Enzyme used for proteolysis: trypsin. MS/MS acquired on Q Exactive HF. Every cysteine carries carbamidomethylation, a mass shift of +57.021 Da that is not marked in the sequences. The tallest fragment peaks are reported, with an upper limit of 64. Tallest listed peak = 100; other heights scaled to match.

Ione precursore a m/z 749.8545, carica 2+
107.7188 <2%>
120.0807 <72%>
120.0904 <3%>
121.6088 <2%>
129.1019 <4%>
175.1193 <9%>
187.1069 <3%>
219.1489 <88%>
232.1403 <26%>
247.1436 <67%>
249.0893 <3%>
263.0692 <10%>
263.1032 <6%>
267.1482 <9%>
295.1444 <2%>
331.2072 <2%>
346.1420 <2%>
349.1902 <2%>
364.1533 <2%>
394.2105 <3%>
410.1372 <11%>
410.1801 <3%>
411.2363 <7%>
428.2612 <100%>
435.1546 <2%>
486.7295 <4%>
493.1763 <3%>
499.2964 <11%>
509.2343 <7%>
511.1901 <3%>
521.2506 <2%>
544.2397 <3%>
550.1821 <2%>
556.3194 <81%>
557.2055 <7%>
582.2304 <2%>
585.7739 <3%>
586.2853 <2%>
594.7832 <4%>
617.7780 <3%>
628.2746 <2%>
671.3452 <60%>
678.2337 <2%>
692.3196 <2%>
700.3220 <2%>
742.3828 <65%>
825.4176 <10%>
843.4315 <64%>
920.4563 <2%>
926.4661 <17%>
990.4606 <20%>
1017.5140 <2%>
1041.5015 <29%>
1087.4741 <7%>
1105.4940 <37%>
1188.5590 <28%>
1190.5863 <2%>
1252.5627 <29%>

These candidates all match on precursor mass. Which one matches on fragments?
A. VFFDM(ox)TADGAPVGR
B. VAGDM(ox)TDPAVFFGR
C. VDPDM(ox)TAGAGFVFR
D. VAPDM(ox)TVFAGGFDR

A
b and y ion matches: 16 for A, 3 for B, 2 for C and 2 for D.

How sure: 0.99
Fragment matches: 175.12 y1; 232.14 y2; 331.21 y3; 428.26 y4; 499.30 y5; 556.32 y6; 671.35 y7; 742.38 y8; 843.43 y9; 990.46 y10; 1105.49 y11; 1252.56 y12; 700.32 y13++; 247.14 b2; 394.21 b3; 509.23 b4; 411.24 y4-NH3; 825.42 y9-H2O; 926.47 y10-CH4SO; 486.73 y10-H2O++; 1041.50 y11-CH4SO; 1087.47 y11-H2O; 544.24 y11-H2O++; 1188.56 y12-CH4SO; 617.78 y12-H2O++; 219.15 a2; 249.09 internal M(ox)T; 263.07 internal DM(ox); 263.10 internal FD; 267.15 internal FF-CO; 295.14 internal FF; 410.14 internal FDM(ox); 435.15 internal DM(ox)TA; 557.21 internal FFDM(ox); 120.08 F immonium